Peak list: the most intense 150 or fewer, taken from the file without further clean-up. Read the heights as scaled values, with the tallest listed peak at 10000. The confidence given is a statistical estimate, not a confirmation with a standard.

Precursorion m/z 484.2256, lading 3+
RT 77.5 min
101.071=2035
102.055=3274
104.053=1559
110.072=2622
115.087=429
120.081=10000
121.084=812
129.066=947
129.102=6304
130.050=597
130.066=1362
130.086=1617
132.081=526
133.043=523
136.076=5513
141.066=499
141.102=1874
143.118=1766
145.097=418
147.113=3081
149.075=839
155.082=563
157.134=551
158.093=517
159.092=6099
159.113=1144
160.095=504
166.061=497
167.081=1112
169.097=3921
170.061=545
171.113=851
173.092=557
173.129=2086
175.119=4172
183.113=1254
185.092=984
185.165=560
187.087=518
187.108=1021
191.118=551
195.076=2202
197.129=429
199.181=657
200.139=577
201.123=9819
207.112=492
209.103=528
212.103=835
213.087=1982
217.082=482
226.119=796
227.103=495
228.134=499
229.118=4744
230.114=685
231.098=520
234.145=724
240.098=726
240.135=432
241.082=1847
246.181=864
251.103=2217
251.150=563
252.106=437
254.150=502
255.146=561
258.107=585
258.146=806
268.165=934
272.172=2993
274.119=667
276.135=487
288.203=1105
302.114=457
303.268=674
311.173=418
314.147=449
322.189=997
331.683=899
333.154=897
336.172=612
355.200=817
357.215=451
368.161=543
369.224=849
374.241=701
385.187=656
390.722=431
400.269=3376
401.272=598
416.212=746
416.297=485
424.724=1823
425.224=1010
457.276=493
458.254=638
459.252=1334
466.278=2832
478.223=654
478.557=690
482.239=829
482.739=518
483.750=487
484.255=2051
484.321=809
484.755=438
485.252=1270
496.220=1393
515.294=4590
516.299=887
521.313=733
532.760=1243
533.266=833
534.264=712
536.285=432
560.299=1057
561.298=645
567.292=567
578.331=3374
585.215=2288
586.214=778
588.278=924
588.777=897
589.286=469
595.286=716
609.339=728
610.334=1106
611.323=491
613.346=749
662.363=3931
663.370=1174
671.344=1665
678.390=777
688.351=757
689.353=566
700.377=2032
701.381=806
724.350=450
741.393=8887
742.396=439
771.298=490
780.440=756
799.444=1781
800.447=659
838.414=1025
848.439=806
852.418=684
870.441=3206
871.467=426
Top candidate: QEETDWFDKPR (confidence 0.99)
Error: +1.7 ppm
Bond coverage: 9 of 10
Precursor neutral mass: 1449.655 Da
Cleavage: one end was not made by the enzyme
Ions assigned: 101.071: a1, 102.055: imm(E), 120.081: imm(F), 121.084: imm(F) isotope, 158.093: y1-NH3, 159.092: imm(W), 160.095: imm(W) isotope, 175.119: y1, 230.114: a2, 240.098: b2-H2O, 241.082: b2-NH3, 255.146: y2-NH3, 258.107: b2, 258.146: y4 2+, 272.172: y2, 331.683: y5 2+, 400.269: y3, 401.272: y3 isotope, 416.212: y6-NH3 2+, 424.724: y6 2+, 425.224: y6 2+ isotope, 478.223: parent-H2O 3+, 478.557: parent-NH3 3+, 482.239: y7 2+, 482.739: y7 2+ isotope, 515.294: y4, 516.299: y4 isotope, 532.760: y8 2+, 533.266: y8 2+ isotope, 585.215: b5-H2O, 586.214: b5-H2O isotope, 588.278: y9-H2O 2+, 588.777: y9-H2O 2+ isotope, 662.363: y5, 663.370: y5 isotope, 771.298: b6-H2O, 848.439: y6

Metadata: Origin (species): Homo sapiens. Digestion enzyme: trypsin. Mass spectrometer: Q Exactive HF. Fragmentation method: HCD.